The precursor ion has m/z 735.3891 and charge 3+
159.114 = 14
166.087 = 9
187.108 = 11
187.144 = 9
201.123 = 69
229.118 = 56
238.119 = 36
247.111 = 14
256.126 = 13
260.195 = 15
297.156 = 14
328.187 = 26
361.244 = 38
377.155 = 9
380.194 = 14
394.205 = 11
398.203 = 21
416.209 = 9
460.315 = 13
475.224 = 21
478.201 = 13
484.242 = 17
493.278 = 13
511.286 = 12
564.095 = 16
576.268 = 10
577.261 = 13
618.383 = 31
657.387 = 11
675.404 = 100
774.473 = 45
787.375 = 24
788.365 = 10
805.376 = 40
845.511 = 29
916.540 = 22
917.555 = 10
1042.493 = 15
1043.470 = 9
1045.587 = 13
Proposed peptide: unassigned

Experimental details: organism=Mus musculus. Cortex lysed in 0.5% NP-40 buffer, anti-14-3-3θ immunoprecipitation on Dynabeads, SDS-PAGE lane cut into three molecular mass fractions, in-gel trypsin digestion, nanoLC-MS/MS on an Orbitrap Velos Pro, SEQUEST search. Experimental condition: material: cerebral cortex; genotype: 14-3-3θ S232D knock-in; sex: male; time: 3 months of age; extract: anti-14-3-3θ immunoprecipitation. The proteins were cleaved with trypsin. The instrument in this experiment was LTQ Orbitrap Velos; ions were fragmented by HCD.